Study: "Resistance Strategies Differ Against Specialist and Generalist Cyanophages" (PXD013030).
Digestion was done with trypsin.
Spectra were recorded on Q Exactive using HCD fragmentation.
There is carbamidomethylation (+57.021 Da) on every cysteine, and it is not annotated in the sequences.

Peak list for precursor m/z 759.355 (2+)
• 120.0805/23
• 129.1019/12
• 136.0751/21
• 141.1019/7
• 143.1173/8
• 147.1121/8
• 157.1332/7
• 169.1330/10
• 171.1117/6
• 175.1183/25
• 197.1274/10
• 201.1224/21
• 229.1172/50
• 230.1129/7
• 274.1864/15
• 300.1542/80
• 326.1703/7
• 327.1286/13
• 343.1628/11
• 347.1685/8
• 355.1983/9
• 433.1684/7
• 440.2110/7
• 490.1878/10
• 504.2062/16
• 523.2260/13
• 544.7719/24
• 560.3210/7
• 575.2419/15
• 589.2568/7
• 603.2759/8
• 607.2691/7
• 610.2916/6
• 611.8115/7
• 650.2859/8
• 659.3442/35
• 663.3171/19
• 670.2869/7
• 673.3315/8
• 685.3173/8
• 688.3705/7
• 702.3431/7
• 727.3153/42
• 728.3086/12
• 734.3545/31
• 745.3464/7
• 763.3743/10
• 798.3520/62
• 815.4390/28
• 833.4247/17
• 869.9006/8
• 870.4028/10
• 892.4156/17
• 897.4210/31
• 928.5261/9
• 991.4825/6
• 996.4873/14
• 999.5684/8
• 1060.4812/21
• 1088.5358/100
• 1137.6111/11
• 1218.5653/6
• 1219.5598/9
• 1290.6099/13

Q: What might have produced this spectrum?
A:
1. IDAGTYVAGFSNM(+15.99)R [99%]

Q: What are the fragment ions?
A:
175.1183  y1 +R
523.2260  y4 +SNM(+15.99)
727.3153  y6 +GF
798.3520  y7 +A
897.4210  y8 +V
1060.4812  y9 +Y
229.1172  b2 +ID
300.1542  b3 +A
663.3171  y6-64
734.3545  y7-64
833.4247  y8-64
996.4873  y9-64
440.2110  b5-18
603.2759  b6-18
702.3431  b7-18
201.1224  a2
230.1129  internal AGT
120.0805  immonium F
136.0751  immonium Y

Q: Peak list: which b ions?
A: b2 and b3.

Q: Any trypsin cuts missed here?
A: Count: 0.

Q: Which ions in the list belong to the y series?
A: y1, y4, y6, y7, y8 and y9.

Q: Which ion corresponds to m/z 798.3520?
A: The peak at m/z 798.3520 comes from y7, that is, the last 7 residues (AGFSNMR), charge 1+.